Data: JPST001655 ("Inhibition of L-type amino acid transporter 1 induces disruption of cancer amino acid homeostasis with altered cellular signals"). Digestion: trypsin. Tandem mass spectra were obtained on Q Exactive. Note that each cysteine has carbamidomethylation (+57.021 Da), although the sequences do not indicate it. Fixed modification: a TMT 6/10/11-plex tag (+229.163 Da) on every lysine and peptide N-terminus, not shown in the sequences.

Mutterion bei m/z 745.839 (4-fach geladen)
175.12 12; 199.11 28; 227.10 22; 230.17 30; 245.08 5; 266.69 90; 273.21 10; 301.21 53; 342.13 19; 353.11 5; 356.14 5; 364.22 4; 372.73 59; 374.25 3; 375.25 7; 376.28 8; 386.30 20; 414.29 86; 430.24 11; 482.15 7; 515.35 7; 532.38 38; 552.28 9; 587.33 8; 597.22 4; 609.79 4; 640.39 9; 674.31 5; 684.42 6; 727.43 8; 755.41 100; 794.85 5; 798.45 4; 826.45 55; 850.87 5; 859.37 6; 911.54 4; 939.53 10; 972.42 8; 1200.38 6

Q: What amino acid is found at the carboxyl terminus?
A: Arginine [R].

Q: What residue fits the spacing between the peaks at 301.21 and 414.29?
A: It works out to 113.08, which fits leucine or isoleucine (L/I) (residue mass 113.08).

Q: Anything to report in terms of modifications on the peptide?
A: Yes, this peptide has phosphorylation on S11.

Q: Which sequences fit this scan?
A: AIPEDAIPEES[+79.9663]GDEDEDDPDKR
Confidence: 99%
Lower-ranked matches: n/a

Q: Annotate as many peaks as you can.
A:
- 175.12: y1
- 532.38: y2
- 266.69: y2++
- 372.73: y4++
- 430.24: y5++
- 552.28: y7++
- 609.79: y8++
- 674.31: y9++
- 301.21: b1
- 414.29: b2
- 640.39: b4
- 755.41: b5
- 826.45: b6
- 939.53: b7
- 515.35: y2-NH3
- 727.43: y4-NH3
- 364.22: y4-NH3++
- 794.85: y12-H3PO4++
- 859.37: y13-H3PO4++
- 972.42: y15-H3PO4++
- 273.21: a1
- 386.30: a2
- 798.45: a6
- 911.54: a7
- 199.11: internal-PE-CO
- 227.10: internal-PE
- 245.08: internal-ED
- 342.13: internal-PED
- 356.14: internal-PEE
- 230.17: whole tag

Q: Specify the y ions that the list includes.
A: y1, y2, y4, y5, y7, y8 and y9.

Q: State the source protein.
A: Histone deacetylase 1 (HDAC1, Q13547), residues 383 to 404.

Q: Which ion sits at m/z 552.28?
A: Peak at m/z 552.28, assigned y7++: the last 7 residues (EDDPDKR), charge 2+.

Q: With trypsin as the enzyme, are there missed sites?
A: 1 skipped, after K21.